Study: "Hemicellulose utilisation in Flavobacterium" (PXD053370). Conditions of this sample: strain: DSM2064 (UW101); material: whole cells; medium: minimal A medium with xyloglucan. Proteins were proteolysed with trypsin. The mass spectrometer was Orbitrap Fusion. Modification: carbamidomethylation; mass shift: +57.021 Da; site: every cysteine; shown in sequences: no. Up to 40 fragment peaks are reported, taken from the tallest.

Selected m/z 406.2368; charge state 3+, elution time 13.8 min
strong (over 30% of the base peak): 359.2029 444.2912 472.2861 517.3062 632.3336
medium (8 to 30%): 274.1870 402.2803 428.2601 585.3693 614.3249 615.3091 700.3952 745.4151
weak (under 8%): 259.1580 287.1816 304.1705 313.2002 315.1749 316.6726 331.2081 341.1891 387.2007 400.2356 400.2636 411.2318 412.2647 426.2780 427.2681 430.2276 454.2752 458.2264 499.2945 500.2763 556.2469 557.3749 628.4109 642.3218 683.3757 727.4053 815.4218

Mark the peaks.
  274.1870 y2 +VR
  402.2803 y3 +K
  517.3062 y4 +D
  259.1580 y4²⁺
  632.3336 y5 +D
  316.6726 y5²⁺
  745.4151 y6 +I
  359.2029 b3 +RTT
  472.2861 b4 +L
  585.3693 b5 +I
  700.3952 b6 +D
  815.4218 b7 +D
  499.2945 y4-H2O
  500.2763 y4-NH3
  614.3249 y5-H2O
  615.3091 y5-NH3
  727.4053 y6-H2O
  341.1891 b3-H2O
  454.2752 b4-H2O
  683.3757 b6-NH3
  331.2081 a3
  444.2912 a4
  557.3749 a5
  400.2356 precursor-H2O³⁺

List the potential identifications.
RTTLIDDKVR
Confidence: 0.99

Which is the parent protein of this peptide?
Protein GldJ (NU08_1154, A0A444W400, Flavobacterium anhuiense), residues 500 to 509; it is shared, with other genes numbering 1.